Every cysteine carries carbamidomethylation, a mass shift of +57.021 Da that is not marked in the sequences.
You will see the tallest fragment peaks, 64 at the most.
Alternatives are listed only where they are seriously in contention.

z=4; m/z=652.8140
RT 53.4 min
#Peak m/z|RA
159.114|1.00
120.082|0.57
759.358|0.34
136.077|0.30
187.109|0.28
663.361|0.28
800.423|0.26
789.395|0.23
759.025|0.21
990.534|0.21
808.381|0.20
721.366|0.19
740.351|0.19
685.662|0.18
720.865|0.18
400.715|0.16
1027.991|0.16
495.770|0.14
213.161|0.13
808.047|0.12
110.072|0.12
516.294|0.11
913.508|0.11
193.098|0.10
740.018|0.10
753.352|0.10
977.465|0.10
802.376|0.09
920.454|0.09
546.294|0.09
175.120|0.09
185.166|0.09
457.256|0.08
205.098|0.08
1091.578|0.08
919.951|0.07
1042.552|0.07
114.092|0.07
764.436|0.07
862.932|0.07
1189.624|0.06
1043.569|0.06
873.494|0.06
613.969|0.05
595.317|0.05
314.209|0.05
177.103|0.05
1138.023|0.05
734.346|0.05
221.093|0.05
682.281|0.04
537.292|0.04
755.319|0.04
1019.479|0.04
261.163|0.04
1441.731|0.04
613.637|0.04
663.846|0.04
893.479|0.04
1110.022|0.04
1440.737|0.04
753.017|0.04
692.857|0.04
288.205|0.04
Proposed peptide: SVFGYTDNFHGGHFEIHFNQVR
Probability: 0.99
Other contenders: nothing close
Modified residues: none | Theoretical neutral mass: 2607.2044 Da | Bonds covered: 17 of 21 | Taxon: Homo sapiens | Neutral mass: 2607.227 Da | Residues the ladder does not order: S1-V2, N19-V21
Explained peaks:
y1 175.120
y4 516.294
y5 663.361
y6 800.423
y6^2+ 400.715
y7 913.508
y7^2+ 457.256
y8 1042.552
y9 1189.624
y9^2+ 595.317
y10^2+ 663.846
y12^2+ 720.865
y13^2+ 789.395
y14^2+ 862.932
y15^2+ 919.951
y15^3+ 613.637
y16^2+ 977.465
y17^2+ 1027.991
y17^3+ 685.662
y18^3+ 740.018
y19^2+ 1138.023
y19^3+ 759.025
y20^3+ 808.047
b2 187.109
y17-NH3^2+ 1019.479
a2 159.114
internal FG-CO 177.103
internal GY-CO 193.098
internal FG 205.098
internal GY 221.093
imm. H 110.072
imm. F 120.082
imm. Y 136.077
y15^3+ 13C 613.969
y12^2+ 13C 721.366
y18^3+ 13C 740.351
y19^3+ 13C 759.358
y20^3+ 13C 808.381
y15^2+ 13C 920.454

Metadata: Material from Homo sapiens was analysed. Fragmentation mode: HCD.